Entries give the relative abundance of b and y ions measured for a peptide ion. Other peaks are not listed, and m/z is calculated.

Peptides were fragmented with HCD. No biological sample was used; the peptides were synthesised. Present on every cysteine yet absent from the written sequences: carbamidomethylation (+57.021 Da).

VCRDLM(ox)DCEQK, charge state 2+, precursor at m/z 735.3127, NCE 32
147.113 76 y1+
260.106 16 b2+
275.171 63 y2+
396.181 9 b6++
404.214 9 y3+
416.207 19 b3+
453.694 14 b7++
531.234 44 b4+
533.709 13 b8++
564.245 100 y4+
598.231 16 b9++
644.318 32 b5+
662.260 16 b10++
679.272 18 y5+
685.779 29 y10++
791.354 40 b6+
906.381 82 b7+
939.391 11 y7+
1054.418 11 y8+
1066.411 29 b8+
1195.454 97 b9+
1323.513 37 b10+

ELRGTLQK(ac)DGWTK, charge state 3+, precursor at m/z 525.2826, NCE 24
147.113 36 y1+
243.134 7 b2+
248.160 9 y2+
388.701 26 y6++
399.727 9 b7++
452.730 37 y7++
484.780 22 b8++
491.261 28 y4+
557.304 22 b5+
606.288 87 y5+
666.357 12 y11++
670.388 48 b6+
776.394 100 y6+
798.447 26 b7+
904.452 31 y7+

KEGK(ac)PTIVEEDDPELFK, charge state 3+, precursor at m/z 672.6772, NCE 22
147.113 14 y1+
294.181 24 y2+
317.184 6 y5++
342.190 10 b6++
398.732 25 b7++
407.265 7 y3+
448.266 53 b8++
485.272 51 b4+
496.732 8 y8++
512.787 45 b9++
536.308 2 y4+
561.253 21 y9++
577.309 31 b10++
610.788 42 y10++
633.361 49 y5+
634.822 12 b11++
667.330 7 y11++
683.372 19 b6+
692.336 13 b12++
748.388 29 y6+
766.380 22 y13++
796.456 100 b7+
805.383 9 b14++
861.925 14 b15++
863.415 72 y7+
895.525 56 b8+
935.459 11 b16++
992.457 82 y8+
1024.567 21 b9+
1121.500 97 y9+
1220.568 36 y10+

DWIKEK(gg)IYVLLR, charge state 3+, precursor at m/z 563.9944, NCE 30
175.119 7 y1+
288.203 7 y2+
302.114 45 b2+
332.213 4 y5++
401.287 27 y3+
415.198 4 b3+
457.740 3 b6++
500.355 34 y4+
509.824 2 y7++
514.282 2 b7++
574.345 3 y8++
595.814 1 b8++
638.393 42 y9++
645.348 1 b9++
663.419 69 y5+
672.335 3 b5+
694.935 100 y10++
776.503 13 y6+
787.974 1 y11++
914.473 7 b6+
1018.641 2 y7+
1027.557 4 b7+
1147.683 6 y8+

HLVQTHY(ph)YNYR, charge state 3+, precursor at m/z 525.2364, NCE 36
175.119 33 y1+
251.150 78 b2+
338.182 20 y2+
350.219 17 b3+
358.696 18 b6++
452.225 16 y3+
478.277 10 b4+
480.210 14 b7++
498.192 62 y6++
548.716 31 y7++
579.325 19 b5+
615.289 68 y4+
618.763 3 b9++
662.280 38 y9++
716.384 3 b6+
718.822 24 y10++
858.318 100 y5+
995.377 39 y6+
1096.425 38 y7+

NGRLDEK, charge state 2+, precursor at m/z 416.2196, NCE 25
147.113 18 y1+
276.155 47 y2+
328.173 2 b3+
359.198 3 y6++
391.182 1 y3+
441.257 1 b4+
556.284 100 b5+
685.326 21 b6+
717.389 2 y6+

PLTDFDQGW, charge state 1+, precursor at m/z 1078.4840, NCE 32
205.097 13 y1+
211.144 52 b2+
312.192 41 b3+
390.177 11 y3+
427.219 100 b4+
574.287 32 b5+
652.273 5 y5+
689.314 89 b6+
817.373 19 b7+
874.394 10 b8+

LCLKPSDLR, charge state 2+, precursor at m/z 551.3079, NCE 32
175.119 11 y1+
274.122 58 b2+
288.203 100 y2+
358.208 3 y6++
387.206 12 b3+
403.230 1 y3+
414.751 2 y7++
490.262 2 y4+
494.766 22 y8++
515.301 1 b4+
587.315 80 y5+
715.410 23 y6+
814.413 15 b7+
828.494 30 y7+
988.524 3 y8+

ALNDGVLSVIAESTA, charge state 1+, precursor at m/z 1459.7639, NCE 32
185.128 26 b2+
191.103 4 y2+
278.135 5 y3+
299.171 16 b3+
414.198 38 b4+
471.220 26 b5+
478.214 5 y5+
570.288 100 b6+
683.372 39 b7+
770.404 29 b8+
869.473 21 b9+
982.557 12 b10+

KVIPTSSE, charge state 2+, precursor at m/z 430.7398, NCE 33
148.060 100 y1+
228.171 17 b2+
235.092 88 y2+
270.181 2 b5++
322.124 21 y3+
341.255 100 b3+
357.213 5 b7++
423.172 12 y4+
438.307 2 b4+
520.225 76 y5+
539.355 10 b5+
626.387 14 b6+
633.309 2 y6+
713.419 7 b7+

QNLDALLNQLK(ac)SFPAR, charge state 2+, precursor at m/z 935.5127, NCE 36
175.119 24 y1+
243.109 46 b2+
246.156 2 y2+
343.209 58 y3+
356.193 24 b3+
471.220 6 b4+
490.277 25 y4+
542.257 8 b5+
577.309 42 y5+
655.341 6 b6+
747.415 35 y6+
768.425 3 b7+
860.499 33 y7+
988.557 31 y8+
1102.600 100 y9+
1215.684 98 y10+
1328.769 46 y11+
1399.806 41 y12+
1514.833 34 y13+
1627.917 11 y14+

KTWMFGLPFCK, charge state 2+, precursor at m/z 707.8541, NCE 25
147.113 15 y1+
230.150 24 b2+
307.143 30 y2+
416.229 9 b3+
454.212 5 y3+
481.252 3 b8++
547.270 17 b4+
551.265 100 y4+
593.283 3 y9++
634.801 3 b10++
643.807 3 y10++
664.349 8 y5+
694.338 23 b5+
721.370 50 y6+
751.360 4 b6+
864.444 56 b7+
868.439 48 y7+
961.496 2 b8+
999.479 31 y8+
1108.565 15 b9+
1185.558 49 y9+
1268.595 13 b10+
1286.606 47 y10+

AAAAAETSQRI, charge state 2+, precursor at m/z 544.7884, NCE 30
143.081 56 b2+
214.119 77 b3+
285.156 42 b4+
288.203 7 y2+
356.193 15 b5+
402.714 5 y7++
416.262 7 y3+
438.233 3 y8++
473.751 5 y9++
479.241 2 b10++
485.235 5 b6+
503.294 24 y4+
586.283 1 b7+
604.341 53 y5+
733.384 69 y6+
804.421 100 y7+
875.458 51 y8+
946.495 29 y9+